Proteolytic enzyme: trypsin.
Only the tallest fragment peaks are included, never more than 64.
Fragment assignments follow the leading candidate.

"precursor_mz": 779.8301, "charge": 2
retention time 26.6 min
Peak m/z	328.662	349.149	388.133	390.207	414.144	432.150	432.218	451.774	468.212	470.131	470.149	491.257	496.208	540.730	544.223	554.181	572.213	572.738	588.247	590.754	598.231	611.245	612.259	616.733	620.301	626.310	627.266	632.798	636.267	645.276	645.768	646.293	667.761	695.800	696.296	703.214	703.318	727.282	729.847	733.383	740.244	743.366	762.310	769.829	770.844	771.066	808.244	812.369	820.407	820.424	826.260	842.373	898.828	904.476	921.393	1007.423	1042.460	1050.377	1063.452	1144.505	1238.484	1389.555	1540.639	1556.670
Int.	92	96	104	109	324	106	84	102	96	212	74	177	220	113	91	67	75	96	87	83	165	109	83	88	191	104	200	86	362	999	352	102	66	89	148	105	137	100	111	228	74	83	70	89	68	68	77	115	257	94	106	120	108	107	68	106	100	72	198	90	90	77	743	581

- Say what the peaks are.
  390.21 (y4+); 491.26 (y5+); 620.30 (y6+); 733.38 (y7+); 820.42 (y8+); 1063.45 (y9+); 645.28 (y11++); 695.80 (y12++); 496.21 (b5+); 826.26 (b7+); 636.27 (y11-H2O++); 349.15 (b4-H2O+); 808.24 (b7-H2O+); 1050.38 (b9-H2O+); 1238.48 (b11-H2O+); 468.21 (a5+); 470.13 (int PEY[+79.9663]); 696.30 (y12++ 13C)

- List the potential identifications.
  1. [-17.0265]-QGTPEY[+79.9663]SLETSAGR | 99%

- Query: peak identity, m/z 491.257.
  You are looking at y5+ at m/z 491.257, which corresponds to the last 5 residues (TSAGR), charge 1+.

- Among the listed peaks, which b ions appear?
  b5 and b7.

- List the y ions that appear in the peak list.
  y4, y5, y6, y7, y8, y9, y11 and y12.

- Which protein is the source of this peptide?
  Homeobox protein Hox-B9 (HOXB9, P17482), residues 131 to 144.